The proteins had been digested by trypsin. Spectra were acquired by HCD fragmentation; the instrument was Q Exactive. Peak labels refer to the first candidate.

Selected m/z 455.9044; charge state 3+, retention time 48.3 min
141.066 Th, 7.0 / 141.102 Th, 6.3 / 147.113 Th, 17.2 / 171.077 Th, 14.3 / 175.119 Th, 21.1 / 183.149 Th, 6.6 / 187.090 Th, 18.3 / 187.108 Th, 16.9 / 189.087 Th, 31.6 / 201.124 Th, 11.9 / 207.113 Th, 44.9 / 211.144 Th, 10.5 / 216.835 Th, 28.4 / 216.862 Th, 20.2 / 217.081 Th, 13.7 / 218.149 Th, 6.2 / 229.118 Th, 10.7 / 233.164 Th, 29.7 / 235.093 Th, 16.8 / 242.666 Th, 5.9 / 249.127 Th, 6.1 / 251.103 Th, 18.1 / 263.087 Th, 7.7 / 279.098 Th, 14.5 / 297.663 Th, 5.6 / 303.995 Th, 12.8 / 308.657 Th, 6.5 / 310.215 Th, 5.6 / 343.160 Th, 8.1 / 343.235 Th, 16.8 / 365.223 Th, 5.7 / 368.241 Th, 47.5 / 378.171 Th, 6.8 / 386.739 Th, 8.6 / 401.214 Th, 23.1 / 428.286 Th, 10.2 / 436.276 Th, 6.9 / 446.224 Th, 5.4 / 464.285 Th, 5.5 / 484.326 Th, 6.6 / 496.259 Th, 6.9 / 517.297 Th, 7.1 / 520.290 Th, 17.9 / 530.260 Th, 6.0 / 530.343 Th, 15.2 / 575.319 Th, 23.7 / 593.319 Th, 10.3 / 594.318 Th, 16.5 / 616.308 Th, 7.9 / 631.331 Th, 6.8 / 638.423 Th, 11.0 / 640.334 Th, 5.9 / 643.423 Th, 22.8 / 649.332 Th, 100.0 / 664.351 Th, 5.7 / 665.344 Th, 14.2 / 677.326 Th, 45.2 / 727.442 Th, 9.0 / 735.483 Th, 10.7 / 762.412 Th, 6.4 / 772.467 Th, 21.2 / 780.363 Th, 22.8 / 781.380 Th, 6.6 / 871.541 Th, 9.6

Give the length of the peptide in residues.
Length: 11 residues.

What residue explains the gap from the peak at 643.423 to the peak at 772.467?
Between the peaks lies a gap of 129.044, matching glutamate (E), for which the residue mass is 129.043.

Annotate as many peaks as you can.
147.11,y1
530.34,y4
643.42,y5
772.47,y6
386.74,y6²⁺
871.54,y7
436.28,y7²⁺
575.32,y9²⁺
217.08,b2
631.33,y10-NH3²⁺
189.09,a2

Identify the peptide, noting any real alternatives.
SEDYVELVQRK (0.99)